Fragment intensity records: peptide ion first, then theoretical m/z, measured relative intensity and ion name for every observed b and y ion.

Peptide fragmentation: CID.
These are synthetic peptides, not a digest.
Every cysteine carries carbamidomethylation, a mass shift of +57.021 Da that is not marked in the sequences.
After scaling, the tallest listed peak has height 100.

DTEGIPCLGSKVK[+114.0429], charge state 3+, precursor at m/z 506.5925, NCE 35
217.082 13 b2
261.156 12 y1
288.179 1 y4²⁺
316.690 5 y5²⁺
346.124 5 b3
360.224 6 y2
373.232 5 y6²⁺
403.146 7 b4
453.247 9 y7²⁺
488.319 21 y3
516.230 25 b5
558.316 9 y9²⁺
575.351 10 y4
579.777 1 b11²⁺
586.826 45 y10²⁺
613.283 1 b6
629.311 3 b12²⁺
632.373 48 y5
651.348 100 y11²⁺
701.872 2 y12²⁺
745.457 34 y6
773.313 6 b7
905.487 3 y7

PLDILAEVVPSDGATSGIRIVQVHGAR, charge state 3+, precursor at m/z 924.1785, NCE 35
326.171 7 b3
439.255 7 b4
440.236 2 y4
552.339 9 b5
623.376 8 b6
646.881 2 y12²⁺
697.405 2 y13²⁺
732.923 1 y14²⁺
752.419 13 b7
761.434 11 y15²⁺
818.948 3 y16²⁺
851.487 23 b8
862.464 5 y17²⁺
879.516 2 y8
910.990 100 y18²⁺
950.556 17 b9
960.524 70 y19²⁺
1010.058 45 y20²⁺
1047.609 1 b10
1052.586 1 b21²⁺
1074.580 45 y21²⁺
1110.098 66 y22²⁺
1116.615 2 b22²⁺
1166.640 30 y23²⁺
1205.723 1 y11
1223.182 4 y24²⁺
1234.679 2 b24²⁺
1249.667 1 b12
1280.696 10 y25²⁺

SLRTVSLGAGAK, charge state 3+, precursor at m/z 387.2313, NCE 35
147.113 3 y1
173.608 13 y4²⁺
201.123 13 b2
202.119 5 y5²⁺
258.661 16 y6²⁺
275.171 13 y3
279.174 16 b5²⁺
302.177 19 y7²⁺
322.690 10 b6²⁺
346.208 12 y4
351.711 3 y8²⁺
357.224 6 b3
379.232 6 b7²⁺
402.235 2 y9²⁺
403.230 100 y5
407.743 3 b8²⁺
443.261 3 b9²⁺
458.272 4 b4
471.772 4 b10²⁺
480.285 12 y10²⁺
507.291 4 b11²⁺
516.314 27 y6
557.341 27 b5
603.346 37 y7
644.373 21 b6
757.457 3 b7

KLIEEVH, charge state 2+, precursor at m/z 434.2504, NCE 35
156.077 53 y1
242.186 13 b2
255.145 56 y2
313.661 2 y5²⁺
355.270 14 b3
356.716 2 b6²⁺
370.203 5 y6²⁺
384.188 31 y3
484.313 8 b4
513.230 23 y4
613.356 39 b5
626.314 99 y5
712.424 53 b6
739.398 100 y6

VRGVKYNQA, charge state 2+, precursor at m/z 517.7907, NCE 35
218.114 14 y2
256.177 25 b2
270.684 4 b5²⁺
313.198 7 b3
332.156 18 y3
352.216 11 b6²⁺
361.695 7 y6²⁺
409.238 39 b7²⁺
412.267 100 b4
468.257 18 y8²⁺
473.267 82 b8²⁺
495.220 61 y4
540.362 79 b5
623.315 21 y5
703.425 57 b6
722.383 11 y6
779.405 39 y7
817.468 71 b7

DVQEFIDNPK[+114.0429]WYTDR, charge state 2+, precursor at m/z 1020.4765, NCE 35
343.161 5 b3
391.194 10 y3
472.204 18 b4
540.267 3 y7²⁺
554.257 40 y4
619.272 28 b5
711.344 1 y10²⁺
732.356 24 b6
740.336 52 y5
784.878 5 y11²⁺
847.383 9 b7
849.400 5 y12²⁺
913.429 5 y13²⁺
933.421 1 b14²⁺
961.426 15 b8
962.963 15 y14²⁺
982.474 6 y6
1058.479 2 b9
1079.527 100 y7
1193.570 59 y8
1300.617 10 b10
1308.597 70 y9
1421.681 33 y10
1486.696 7 b11
1568.749 16 y11
1649.759 4 b12
1697.792 5 y12
1750.807 2 b13
1865.834 3 b14

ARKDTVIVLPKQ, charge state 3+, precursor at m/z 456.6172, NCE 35
147.076 7 y1
186.616 3 y3²⁺
228.146 3 b2
243.158 3 y4²⁺
275.171 7 y2
286.661 2 b5²⁺
292.692 3 y5²⁺
336.195 17 b6²⁺
349.234 16 y6²⁺
356.240 9 b3
372.224 78 y3
392.737 57 b7²⁺
398.768 14 y7²⁺
442.272 53 b8²⁺
449.292 5 y8²⁺
471.267 12 b4
485.308 71 y4
498.814 34 b9²⁺
506.806 2 y9²⁺
547.340 12 b10²⁺
570.853 5 y10²⁺
572.315 10 b5
584.377 100 y5
611.388 31 b11²⁺
671.383 31 b6
697.461 31 y6
784.468 12 b7
883.536 7 b8
897.577 2 y8
996.620 17 b9

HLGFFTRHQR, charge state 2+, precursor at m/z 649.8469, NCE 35
251.150 38 b2
303.178 8 y2
308.172 7 b3
352.182 3 b6²⁺
430.232 3 b7²⁺
440.236 33 y3
455.240 7 b4
496.265 5 y7²⁺
498.762 3 b8²⁺
524.775 23 y8²⁺
562.791 16 b9²⁺
581.317 26 y9²⁺
596.338 100 y4
602.309 29 b5
697.385 6 y5
703.356 4 b6
844.454 7 y6
859.457 17 b7
991.522 3 y7
996.516 9 b8
1048.544 13 y8
1124.575 39 b9

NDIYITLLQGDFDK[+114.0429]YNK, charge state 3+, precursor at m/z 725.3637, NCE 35
212.613 1 y3²⁺
230.077 8 b2
261.156 5 y2
333.682 3 y4²⁺
343.161 42 b3
391.196 3 y5²⁺
424.219 5 y3
464.730 3 y6²⁺
506.225 11 b4
522.243 3 y7²⁺
550.754 10 y8²⁺
614.783 10 y9²⁺
619.309 13 b5
666.357 5 y4
671.325 26 y10²⁺
778.391 49 y12²⁺
781.384 4 y5
833.440 8 b7
834.933 41 y13²⁺
875.936 10 b14²⁺
916.465 100 y14²⁺
928.452 5 y6
946.524 6 b8
957.468 4 b15²⁺
973.007 47 y15²⁺
1014.489 21 b16²⁺
1030.520 14 y16²⁺
1043.479 3 y7
1074.583 2 b9
1100.501 5 y8
1228.559 3 y9
1246.631 1 b11

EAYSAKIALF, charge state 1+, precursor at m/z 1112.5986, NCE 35
451.182 2 b4
522.219 9 b5
591.386 7 y5
650.314 10 b6
662.424 3 y6
749.456 3 y7
763.398 49 b7
834.436 42 b8
912.519 4 y8
947.520 100 b9
983.556 2 y9

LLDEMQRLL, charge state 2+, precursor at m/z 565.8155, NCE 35
227.175 22 b2
245.186 13 y2
342.202 12 b3
401.287 31 y3
443.726 52 b7²⁺
452.731 7 y7²⁺
471.245 11 b4
500.268 88 b8²⁺
509.273 9 y8²⁺
529.346 36 y4
602.285 11 b5
660.386 31 y5
730.344 11 b6
789.429 18 y6
886.445 36 b7
904.456 100 y7
999.529 12 b8
1017.540 4 y8

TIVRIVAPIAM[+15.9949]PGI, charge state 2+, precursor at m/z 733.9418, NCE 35
286.176 43 y3
433.212 11 y4
470.309 2 b4
504.249 4 y5
517.840 2 b10²⁺
577.342 1 y11²⁺
583.393 4 b5
591.357 8 b11²⁺
617.333 2 y6
626.876 3 y12²⁺
639.884 1 b12²⁺
668.394 7 b13²⁺
682.461 46 b6
683.418 12 y13²⁺
714.385 62 y7
753.498 77 b7
785.423 43 y8
850.551 1 b8
884.491 3 y9
963.635 18 b9
997.575 2 y10
1034.672 20 b10
1181.708 100 b11

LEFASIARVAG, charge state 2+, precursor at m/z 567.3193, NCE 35
243.134 10 b2
246.145 2 y3
390.202 6 b3
402.246 11 y4
444.751 19 b8²⁺
446.256 6 y9²⁺
461.239 6 b4
473.283 30 y5
494.285 45 b9²⁺
510.777 1 y10²⁺
529.803 100 b10²⁺
548.271 6 b5
586.367 9 y6
661.356 8 b6
673.399 19 y7
732.393 3 b7
744.436 12 y8
888.494 10 b8
891.505 22 y9
987.562 19 b9

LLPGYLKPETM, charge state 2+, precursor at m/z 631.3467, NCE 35
477.201 2 y4
518.263 100 y9²⁺
544.313 2 b5
605.296 2 y5
657.397 2 b6
718.380 2 y6
785.492 2 b7
1035.518 8 y9